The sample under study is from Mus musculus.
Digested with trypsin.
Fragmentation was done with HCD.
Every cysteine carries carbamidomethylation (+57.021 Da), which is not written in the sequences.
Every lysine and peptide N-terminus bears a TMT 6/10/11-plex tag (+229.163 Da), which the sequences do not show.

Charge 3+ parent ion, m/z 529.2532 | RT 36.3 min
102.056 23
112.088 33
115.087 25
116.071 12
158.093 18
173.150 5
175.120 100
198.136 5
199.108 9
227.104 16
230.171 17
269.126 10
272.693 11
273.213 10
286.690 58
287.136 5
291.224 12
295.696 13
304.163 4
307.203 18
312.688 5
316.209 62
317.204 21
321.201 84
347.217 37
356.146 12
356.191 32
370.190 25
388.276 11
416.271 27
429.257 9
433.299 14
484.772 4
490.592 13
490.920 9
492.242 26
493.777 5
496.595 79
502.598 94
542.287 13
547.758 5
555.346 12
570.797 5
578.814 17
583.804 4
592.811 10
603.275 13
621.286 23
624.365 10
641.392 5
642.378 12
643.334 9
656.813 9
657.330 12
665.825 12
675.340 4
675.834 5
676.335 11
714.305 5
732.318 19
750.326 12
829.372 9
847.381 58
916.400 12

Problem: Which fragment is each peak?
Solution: 102.056: immonium E | 112.088: immonium R-NH3 | 158.093: y1-NH3 | 175.120: y1 | 199.108: int(PE-CO) | 227.104: int(PE) | 230.171: intact tag | 286.690: b3^2 | 287.136: y2-NH3 | 304.163: y2 | 317.204: b1 | 321.201: b4-H3PO4^2 | 356.146: int(PEE) | 370.190: b4^2 | 388.276: a2 | 416.271: b2 | 492.242: y4 | 496.595: prec-H3PO4^3 | 542.287: b8-H3PO4^2 | 547.758: b7^2 | 555.346: b3-NH3 | 592.811: b9-H3PO4^2 | 603.275: y5-H2O | 621.286: y5 | 641.392: b4-H3PO4 | 657.330: b10-H3PO4^2 | 732.318: y6-H2O | 750.326: y6 | 829.372: y7-H2O | 847.381: y7 | 916.400: y8-H3PO4

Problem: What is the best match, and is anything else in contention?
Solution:
1. SVRS[+79.9663]PEESTER: secure, 99%

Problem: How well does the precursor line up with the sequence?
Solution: The error is +1.9 ppm, given a calculated m/z of 529.2522.

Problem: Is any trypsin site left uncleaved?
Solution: The sequence shows 1: after R3.